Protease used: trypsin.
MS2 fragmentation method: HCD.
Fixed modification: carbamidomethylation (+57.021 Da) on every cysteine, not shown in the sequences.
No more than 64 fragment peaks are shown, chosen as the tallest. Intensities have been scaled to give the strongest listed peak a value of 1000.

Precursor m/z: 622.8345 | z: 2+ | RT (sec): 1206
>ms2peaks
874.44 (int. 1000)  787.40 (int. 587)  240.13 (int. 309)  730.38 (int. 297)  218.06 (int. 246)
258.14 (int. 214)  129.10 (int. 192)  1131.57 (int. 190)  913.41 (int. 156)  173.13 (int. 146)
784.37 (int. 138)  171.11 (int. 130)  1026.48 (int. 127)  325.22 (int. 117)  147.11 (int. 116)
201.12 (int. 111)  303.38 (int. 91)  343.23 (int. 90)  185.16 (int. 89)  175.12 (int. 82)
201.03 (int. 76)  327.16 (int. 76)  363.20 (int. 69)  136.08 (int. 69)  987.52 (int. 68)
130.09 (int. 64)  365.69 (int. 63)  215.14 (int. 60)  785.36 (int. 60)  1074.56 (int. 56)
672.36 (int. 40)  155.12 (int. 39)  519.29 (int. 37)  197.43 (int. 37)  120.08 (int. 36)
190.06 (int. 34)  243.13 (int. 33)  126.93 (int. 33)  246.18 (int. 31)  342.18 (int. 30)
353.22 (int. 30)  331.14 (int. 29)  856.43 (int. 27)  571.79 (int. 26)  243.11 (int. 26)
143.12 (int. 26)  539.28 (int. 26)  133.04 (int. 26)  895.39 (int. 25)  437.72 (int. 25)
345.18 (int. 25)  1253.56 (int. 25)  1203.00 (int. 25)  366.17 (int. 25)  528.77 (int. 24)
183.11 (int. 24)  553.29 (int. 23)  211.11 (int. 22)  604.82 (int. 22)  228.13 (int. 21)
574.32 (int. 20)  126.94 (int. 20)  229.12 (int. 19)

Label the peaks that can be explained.
175.12 is y1, 363.20 is y3, 519.29 is y5, 730.38 is y7, 365.69 is y7(2+), 787.40 is y8, 874.44 is y9, 437.72 is y9(2+), 987.52 is y10, 1131.57 is y12, 171.11 is b2, 258.14 is b3, 856.43 is y9-H2O, 528.77 is y11-H2O(2+), 240.13 is b3-H2O, 353.22 is b4-H2O, 143.12 is a2, 173.13 is int(SI-CO), 183.11 is int(SI-H2O), 201.12 is int(SI), 345.18 is int(GSIS)

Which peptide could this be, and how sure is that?
IGSISGPNGVTSR
Chance of being right: 0.99

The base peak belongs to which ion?
m/z 874.44: y9, the last 9 residues (SGPNGVTSR), charge 1+.

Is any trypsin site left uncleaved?
None.

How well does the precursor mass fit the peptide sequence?
Error +1.9 ppm vs. calculated m/z 622.8333.